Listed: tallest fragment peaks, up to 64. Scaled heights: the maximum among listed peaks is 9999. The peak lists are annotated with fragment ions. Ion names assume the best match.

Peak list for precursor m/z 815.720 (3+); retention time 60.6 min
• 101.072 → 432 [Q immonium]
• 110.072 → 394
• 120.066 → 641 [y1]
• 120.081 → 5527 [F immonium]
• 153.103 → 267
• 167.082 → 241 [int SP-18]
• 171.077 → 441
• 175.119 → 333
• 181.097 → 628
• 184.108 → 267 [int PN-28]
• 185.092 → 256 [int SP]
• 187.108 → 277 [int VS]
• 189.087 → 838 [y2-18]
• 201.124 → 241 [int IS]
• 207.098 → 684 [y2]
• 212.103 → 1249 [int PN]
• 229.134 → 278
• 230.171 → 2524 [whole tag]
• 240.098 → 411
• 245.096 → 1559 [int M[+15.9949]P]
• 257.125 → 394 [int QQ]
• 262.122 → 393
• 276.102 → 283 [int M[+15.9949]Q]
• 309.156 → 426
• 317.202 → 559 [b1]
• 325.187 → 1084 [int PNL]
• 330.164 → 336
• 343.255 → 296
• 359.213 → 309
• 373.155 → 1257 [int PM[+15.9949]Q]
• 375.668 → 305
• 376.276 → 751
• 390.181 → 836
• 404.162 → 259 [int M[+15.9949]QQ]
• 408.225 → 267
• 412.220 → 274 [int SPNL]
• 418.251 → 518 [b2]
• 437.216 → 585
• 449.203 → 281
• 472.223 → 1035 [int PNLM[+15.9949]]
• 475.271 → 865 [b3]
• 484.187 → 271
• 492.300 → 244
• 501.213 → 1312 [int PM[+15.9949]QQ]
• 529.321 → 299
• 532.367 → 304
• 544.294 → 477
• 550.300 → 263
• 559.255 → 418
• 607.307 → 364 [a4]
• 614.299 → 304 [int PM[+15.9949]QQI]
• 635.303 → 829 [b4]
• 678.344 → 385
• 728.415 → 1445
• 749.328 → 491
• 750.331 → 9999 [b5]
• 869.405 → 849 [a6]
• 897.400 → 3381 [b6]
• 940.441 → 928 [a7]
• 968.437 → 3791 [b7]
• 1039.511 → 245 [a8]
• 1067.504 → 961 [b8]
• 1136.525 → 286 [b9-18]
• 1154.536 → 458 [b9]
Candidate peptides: {"[+229.1629]-STGC[+57.0215]DFAVSPNLM[+15.9949]PM[+15.9949]QQIST": "99%"}
Calculated monoisotopic mass: 2444.1225 Da
Intensity explained: 79%
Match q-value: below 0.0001
Precursor neutral mass: 2444.138 Da
Residues the ladder does not order: P10-I18

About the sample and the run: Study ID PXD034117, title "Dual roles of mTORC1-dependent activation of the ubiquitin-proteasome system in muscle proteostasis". The sample was prepared from Mus musculus. Conditions of this sample: material: skeletal muscle. Proteolysis: trypsin. Data acquired on Q Exactive HF.